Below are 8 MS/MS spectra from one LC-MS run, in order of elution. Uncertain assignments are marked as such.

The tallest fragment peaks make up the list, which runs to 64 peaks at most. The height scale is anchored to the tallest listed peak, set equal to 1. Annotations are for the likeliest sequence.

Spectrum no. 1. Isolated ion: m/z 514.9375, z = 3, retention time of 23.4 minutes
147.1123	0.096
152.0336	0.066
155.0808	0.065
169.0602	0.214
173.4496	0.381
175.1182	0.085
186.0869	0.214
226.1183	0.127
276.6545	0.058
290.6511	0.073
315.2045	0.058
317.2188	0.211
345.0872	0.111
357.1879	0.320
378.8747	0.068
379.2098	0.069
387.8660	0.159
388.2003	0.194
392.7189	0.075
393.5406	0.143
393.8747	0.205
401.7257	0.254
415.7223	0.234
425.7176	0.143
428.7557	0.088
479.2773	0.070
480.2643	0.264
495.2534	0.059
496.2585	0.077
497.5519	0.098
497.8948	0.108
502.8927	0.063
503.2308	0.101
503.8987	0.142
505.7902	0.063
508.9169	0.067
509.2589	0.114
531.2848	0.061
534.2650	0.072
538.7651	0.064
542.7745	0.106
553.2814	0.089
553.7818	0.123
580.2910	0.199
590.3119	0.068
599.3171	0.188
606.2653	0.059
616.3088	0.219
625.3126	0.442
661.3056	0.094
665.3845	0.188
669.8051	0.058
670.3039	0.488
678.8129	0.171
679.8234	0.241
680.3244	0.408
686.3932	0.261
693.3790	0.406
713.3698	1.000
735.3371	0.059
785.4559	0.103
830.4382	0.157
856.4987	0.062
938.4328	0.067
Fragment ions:
* 175.1182 = y1
* 713.3698 = y7
* 357.1879 = y7²⁺
* 425.7176 = y8²⁺
* 580.2910 = b5
* 290.6511 = b5²⁺
* 693.3790 = b6
* 830.4382 = b7
* 415.7223 = b7²⁺
* 665.3845 = a6
* 509.2589 = p-NH3³⁺
Likeliest peptide: QRGTHIHPGNNVGR
Reliability: 0.90
Theoretical neutral mass: 1541.7924 Da; Matched intensity: 28%; Source protein: Large ribosomal subunit protein bL27 (rpmA, A0ABV1DGA7)

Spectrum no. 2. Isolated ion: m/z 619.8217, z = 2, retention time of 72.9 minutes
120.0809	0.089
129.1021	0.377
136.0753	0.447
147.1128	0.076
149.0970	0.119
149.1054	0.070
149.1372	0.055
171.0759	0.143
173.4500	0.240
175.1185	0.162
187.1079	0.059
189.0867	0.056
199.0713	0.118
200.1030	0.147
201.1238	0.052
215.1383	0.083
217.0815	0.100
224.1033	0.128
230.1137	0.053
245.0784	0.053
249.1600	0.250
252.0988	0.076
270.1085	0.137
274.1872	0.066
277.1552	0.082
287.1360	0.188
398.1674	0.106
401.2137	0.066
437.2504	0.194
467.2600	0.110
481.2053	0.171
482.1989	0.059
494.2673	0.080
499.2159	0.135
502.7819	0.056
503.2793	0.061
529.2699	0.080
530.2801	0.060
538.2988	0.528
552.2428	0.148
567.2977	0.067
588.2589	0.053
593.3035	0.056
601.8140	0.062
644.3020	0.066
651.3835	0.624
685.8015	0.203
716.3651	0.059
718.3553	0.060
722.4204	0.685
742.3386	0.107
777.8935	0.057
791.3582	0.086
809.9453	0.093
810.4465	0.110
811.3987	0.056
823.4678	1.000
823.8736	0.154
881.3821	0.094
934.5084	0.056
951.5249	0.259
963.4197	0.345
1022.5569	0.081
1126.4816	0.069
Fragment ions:
* 175.1185 = y1
* 274.1872 = y2
* 437.2504 = y3
* 538.2988 = y4
* 651.3835 = y5
* 722.4204 = y6
* 823.4678 = y7
* 951.5249 = y8
* 1022.5569 = y9
* 217.0815 = b2
* 588.2589 = b6
* 467.2600 = y8-H2O²⁺
* 502.7819 = y9-H2O²⁺
* 199.0713 = b2-H2O
* 270.1085 = b3-H2O
* 398.1674 = b4-H2O
* 499.2159 = b5-H2O
* 189.0867 = a2
* 200.1030 = internal AQ
* 215.1383 = internal LT
* 230.1137 = internal QT
* 287.1360 = internal SAQ
* 136.0753 = imm. Y
* 503.2793 = y9-H2O²⁺ isotope
Likeliest peptide: ESAQTALTYVR
Reliability: 0.99
Theoretical neutral mass: 1237.6303 Da; Matched intensity: 56%

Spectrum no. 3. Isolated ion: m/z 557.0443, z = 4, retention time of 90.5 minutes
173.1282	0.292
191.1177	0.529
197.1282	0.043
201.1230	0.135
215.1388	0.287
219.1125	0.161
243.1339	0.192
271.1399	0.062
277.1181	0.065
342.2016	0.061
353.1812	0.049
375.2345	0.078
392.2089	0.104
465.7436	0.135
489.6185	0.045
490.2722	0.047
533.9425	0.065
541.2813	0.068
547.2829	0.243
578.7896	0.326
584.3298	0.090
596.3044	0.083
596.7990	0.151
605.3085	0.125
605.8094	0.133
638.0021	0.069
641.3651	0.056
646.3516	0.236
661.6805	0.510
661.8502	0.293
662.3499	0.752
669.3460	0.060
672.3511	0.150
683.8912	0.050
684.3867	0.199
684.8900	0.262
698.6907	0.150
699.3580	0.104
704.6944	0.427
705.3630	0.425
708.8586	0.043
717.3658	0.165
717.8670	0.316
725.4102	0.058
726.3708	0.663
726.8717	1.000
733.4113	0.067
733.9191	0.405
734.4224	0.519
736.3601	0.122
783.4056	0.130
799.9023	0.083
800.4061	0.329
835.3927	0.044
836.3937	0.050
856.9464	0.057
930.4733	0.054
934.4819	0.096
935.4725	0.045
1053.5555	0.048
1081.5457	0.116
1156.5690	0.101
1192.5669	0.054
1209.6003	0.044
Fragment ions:
* 375.2345 = y3
* 547.2829 = y5
* 646.3516 = y6
* 783.4056 = y7
* 392.2089 = y7²⁺
* 930.4733 = y8
* 465.7436 = y8²⁺
* 1156.5690 = y10
* 578.7896 = y10²⁺
* 736.3601 = y13²⁺
* 800.4061 = y14²⁺
* 533.9425 = y14³⁺
* 856.9464 = y15²⁺
* 638.0021 = y17³⁺
* 661.6805 = y18³⁺
* 704.6944 = y19³⁺
* 243.1339 = b2
* 215.1388 = a2
* 271.1399 = internal AAQ
Likeliest peptide: IEAAQLKESVPEFHVGDTVR
Reliability: 0.99
Theoretical neutral mass: 2224.1488 Da; Matched intensity: 30%; Source protein: Large ribosomal subunit protein bL19 (rplS, C0D0S0)

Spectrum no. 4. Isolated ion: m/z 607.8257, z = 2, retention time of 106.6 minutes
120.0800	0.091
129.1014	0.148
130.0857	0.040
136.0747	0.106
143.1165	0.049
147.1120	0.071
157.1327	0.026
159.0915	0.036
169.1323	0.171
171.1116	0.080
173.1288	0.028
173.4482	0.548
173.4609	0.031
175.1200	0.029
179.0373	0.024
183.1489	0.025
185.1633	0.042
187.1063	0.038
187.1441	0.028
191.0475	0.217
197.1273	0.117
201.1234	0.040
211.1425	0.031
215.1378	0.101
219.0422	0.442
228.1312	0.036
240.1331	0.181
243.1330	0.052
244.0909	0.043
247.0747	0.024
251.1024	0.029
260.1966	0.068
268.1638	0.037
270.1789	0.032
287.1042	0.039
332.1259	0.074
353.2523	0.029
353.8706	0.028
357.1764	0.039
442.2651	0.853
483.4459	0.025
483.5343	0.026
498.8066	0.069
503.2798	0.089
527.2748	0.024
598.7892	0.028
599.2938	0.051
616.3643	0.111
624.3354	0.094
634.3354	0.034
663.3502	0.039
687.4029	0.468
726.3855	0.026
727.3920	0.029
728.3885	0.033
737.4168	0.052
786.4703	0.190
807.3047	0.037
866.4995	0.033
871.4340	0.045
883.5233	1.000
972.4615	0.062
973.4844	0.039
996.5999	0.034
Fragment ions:
* 147.1120 = y1
* 260.1966 = y2
* 503.2798 = y4
* 616.3643 = y5
* 687.4029 = y6
* 786.4703 = y7
* 883.5233 = y8
* 442.2651 = y8²⁺
* 996.5999 = y9
* 498.8066 = y9²⁺
* 219.0422 = b2
* 332.1259 = b3
* 129.1014 = y1-H2O
* 130.0857 = y1-NH3
* 866.4995 = y8-NH3
* 191.0475 = a2
* 143.1165 = internal VA-CO
* 169.1323 = internal PV-CO
* 171.1116 = internal VA
* 183.1489 = internal LP-CO
* 197.1273 = internal PV
* 211.1425 = internal LP
* 215.1378 = internal EL-CO
* 243.1330 = internal EL
* 244.0909 = internal NE
* 268.1638 = internal PVA
* 357.1764 = internal LNE
* 624.3354 = internal PVALNE
Likeliest peptide: GC[+58.0055]LPVALNELK
Reliability: 0.90

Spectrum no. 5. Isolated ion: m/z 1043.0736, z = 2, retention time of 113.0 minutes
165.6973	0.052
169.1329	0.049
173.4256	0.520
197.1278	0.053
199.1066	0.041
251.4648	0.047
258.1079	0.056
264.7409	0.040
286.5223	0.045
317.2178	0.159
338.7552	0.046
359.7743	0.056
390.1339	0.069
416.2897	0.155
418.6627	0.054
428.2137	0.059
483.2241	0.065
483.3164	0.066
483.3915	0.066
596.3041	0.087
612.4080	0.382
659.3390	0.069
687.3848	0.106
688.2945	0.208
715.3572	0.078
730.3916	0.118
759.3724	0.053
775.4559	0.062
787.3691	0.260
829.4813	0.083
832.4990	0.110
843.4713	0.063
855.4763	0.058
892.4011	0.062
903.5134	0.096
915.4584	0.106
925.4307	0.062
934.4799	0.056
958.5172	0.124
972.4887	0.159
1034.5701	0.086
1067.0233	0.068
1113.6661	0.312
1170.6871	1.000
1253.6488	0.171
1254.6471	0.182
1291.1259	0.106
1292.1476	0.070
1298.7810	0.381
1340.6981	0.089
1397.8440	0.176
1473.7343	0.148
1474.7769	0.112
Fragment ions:
* 317.2178 = y3
* 416.2897 = y4
* 612.4080 = y6
* 775.4559 = y7
* 832.4990 = y8
* 903.5134 = y9
* 1113.6661 = y11
* 1170.6871 = y12
* 1298.7810 = y13
* 1397.8440 = y14
* 829.4813 = y16²⁺
* 428.2137 = b4
* 688.2945 = b6
* 787.3691 = b7
* 915.4584 = b8
* 972.4887 = b9
* 1253.6488 = b12
* 1473.7343 = b14
* 759.3724 = a7
* 1034.5701 = p-NH3²⁺
* 169.1329 = internal PV-CO
* 197.1278 = internal PV
* 258.1079 = internal QE
* 390.1339 = internal EC[+58.0055]V
* 1254.6471 = b12 isotope
Likeliest peptide: GLQEC[+58.0055]VVKGPLAGYPVVGLK
Reliability: 0.90
Source protein: Elongation factor G (ABID13_001107, A0A3E2VL23)

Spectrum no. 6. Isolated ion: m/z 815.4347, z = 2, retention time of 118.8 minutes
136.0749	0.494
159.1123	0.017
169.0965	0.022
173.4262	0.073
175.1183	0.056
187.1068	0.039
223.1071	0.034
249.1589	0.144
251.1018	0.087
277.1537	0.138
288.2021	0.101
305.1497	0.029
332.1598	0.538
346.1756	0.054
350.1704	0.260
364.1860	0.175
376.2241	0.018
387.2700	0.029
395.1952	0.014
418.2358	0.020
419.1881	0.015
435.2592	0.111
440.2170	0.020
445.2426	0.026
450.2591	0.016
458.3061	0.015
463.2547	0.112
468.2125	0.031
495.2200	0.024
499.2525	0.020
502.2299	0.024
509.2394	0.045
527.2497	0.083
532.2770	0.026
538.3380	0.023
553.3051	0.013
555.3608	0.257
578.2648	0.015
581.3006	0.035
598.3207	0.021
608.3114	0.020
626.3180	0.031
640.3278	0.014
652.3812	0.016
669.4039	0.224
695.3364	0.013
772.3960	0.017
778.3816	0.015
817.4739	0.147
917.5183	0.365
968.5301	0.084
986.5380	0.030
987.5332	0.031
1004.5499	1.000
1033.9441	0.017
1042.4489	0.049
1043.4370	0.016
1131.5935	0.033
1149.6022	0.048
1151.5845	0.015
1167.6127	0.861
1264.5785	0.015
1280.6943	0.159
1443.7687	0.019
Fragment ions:
* 175.1183 = y1
* 288.2021 = y2
* 387.2700 = y3
* 458.3061 = y4
* 555.3608 = y5
* 669.4039 = y6
* 917.5183 = y8
* 1004.5499 = y9
* 1167.6127 = y10
* 1280.6943 = y11
* 1443.7687 = y12
* 187.1068 = b2
* 350.1704 = b3
* 463.2547 = b4
* 626.3180 = b5
* 538.3380 = y5-NH3
* 652.3812 = y6-NH3
* 450.2591 = y8-H2O²⁺
* 986.5380 = y9-H2O
* 987.5332 = y9-NH3
* 1149.6022 = y10-H2O
* 169.0965 = b2-H2O
* 332.1598 = b3-H2O
* 445.2426 = b4-H2O
* 608.3114 = b5-H2O
* 695.3364 = b6-H2O
* 159.1123 = a2
* 435.2592 = a4
* 598.3207 = a5
* 223.1071 = internal SY-CO
* 249.1589 = internal YL-CO
* 251.1018 = internal SY
* 277.1537 = internal YL
* 346.1756 = internal SYL-H2O
* 364.1860 = internal SYL
* 440.2170 = internal YLY
* 527.2497 = internal SYLY
* 136.0749 = imm. Y
Likeliest peptide: VSYLYSTFNPAVLR
Reliability: 0.99
Theoretical neutral mass: 1628.8562 Da; Matched intensity: 87%

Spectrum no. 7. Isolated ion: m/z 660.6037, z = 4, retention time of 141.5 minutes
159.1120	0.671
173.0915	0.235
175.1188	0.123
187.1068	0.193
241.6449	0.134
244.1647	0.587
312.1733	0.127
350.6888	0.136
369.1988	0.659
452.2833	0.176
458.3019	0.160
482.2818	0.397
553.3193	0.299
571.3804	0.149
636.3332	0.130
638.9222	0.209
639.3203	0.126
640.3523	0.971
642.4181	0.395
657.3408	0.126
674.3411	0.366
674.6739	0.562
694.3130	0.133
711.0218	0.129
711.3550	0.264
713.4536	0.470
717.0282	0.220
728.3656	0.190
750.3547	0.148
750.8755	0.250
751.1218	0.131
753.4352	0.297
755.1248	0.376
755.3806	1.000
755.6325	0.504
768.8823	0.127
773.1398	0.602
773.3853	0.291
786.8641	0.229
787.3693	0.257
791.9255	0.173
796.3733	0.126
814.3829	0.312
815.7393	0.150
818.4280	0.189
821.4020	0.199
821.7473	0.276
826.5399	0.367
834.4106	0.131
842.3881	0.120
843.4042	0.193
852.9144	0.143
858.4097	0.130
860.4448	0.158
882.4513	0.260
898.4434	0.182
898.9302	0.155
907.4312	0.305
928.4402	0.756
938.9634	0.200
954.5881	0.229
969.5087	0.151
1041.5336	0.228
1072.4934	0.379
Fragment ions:
* 244.1647 = y2
* 458.3019 = y4
* 571.3804 = y5
* 642.4181 = y6
* 713.4536 = y7
* 826.5399 = y8
* 954.5881 = y9
* 818.4280 = y21³⁺
* 187.1068 = b2
* 1072.4934 = b9
* 786.8641 = b13²⁺
* 843.4042 = b14²⁺
* 907.4312 = b15²⁺
* 898.9302 = b15-NH3²⁺
* 159.1120 = a2
* 787.3693 = b13²⁺ isotope
Likeliest peptide: SVDDLEHYIKENEIQIAALTIPK
Reliability: 0.90
Theoretical neutral mass: 2638.3854 Da; Matched intensity: 27%; Source protein: Redox-sensing transcriptional repressor Rex (rex, A0ABV1D9Q2)

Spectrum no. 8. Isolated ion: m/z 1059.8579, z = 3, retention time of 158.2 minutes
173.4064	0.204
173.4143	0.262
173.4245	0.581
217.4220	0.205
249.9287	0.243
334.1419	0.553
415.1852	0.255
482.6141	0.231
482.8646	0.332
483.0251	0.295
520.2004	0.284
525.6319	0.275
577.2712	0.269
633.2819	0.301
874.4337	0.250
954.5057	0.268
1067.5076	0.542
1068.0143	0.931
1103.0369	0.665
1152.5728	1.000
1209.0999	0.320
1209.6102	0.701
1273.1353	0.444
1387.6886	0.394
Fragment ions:
* 1067.5076 = y21²⁺
* 1103.0369 = y22²⁺
* 1152.5728 = y23²⁺
* 1209.0999 = y24²⁺
* 1273.1353 = y25²⁺
* 334.1419 = b3
* 520.2004 = b5
* 633.2819 = b6
* 874.4337 = b8
* 1068.0143 = y21²⁺ isotope
* 1209.6102 = y24²⁺ isotope
Likeliest peptide: DAFADLQIVAGNVATAEATKDLIEAGADC[+58.0055]VK
Reliability: 0.60

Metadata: Anaerobic cultures treated 4 h with 50 µM urolithin M6 or DMSO; cells pelleted, PBS-washed, sonicated in Tris/NaCl lysis buffer with protease inhibitors; soluble proteins analysed by untargeted LC-MS/MS on an Orbitrap Fusion. Recorded for this sample: material: cell lysate; treatment: vehicle (DMSO); time: 4 h. The peptides result from digestion with trypsin. Instrument of acquisition: Orbitrap Fusion.